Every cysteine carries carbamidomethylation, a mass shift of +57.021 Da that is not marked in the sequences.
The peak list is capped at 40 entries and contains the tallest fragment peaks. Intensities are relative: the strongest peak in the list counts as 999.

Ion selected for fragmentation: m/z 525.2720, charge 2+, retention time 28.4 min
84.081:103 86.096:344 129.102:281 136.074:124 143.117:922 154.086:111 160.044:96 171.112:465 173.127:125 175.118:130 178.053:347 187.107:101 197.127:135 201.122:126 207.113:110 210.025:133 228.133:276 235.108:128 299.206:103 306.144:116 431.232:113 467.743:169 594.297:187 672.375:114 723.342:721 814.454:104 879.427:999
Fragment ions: 175.118 y1 +R, 431.232 y4 +AQG, 594.297 y5 +Y, 723.342 y6 +E, 879.427 y8 +GV, 171.112 b2 +AV, 228.133 b3 +G, 143.117 a2, 207.113 int(YA-CO), 235.108 int(YA), 136.074 imm Y
Assignment: AVGVEYAQGR
Estimated confidence: 99%
Also possible: none
Modified residues: none
Calculated monoisotopic mass: 1048.5302 Da
Mass error: -0.7 ppm
Intensity explained: 62%
Protein's organism: Amycolatopsis mediterranei
Measured neutral mass: 1048.529 Da

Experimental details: Sample: Amycolatopsis mediterranei S699. Digestion was done with trypsin. Analysis was carried out on Q Exactive.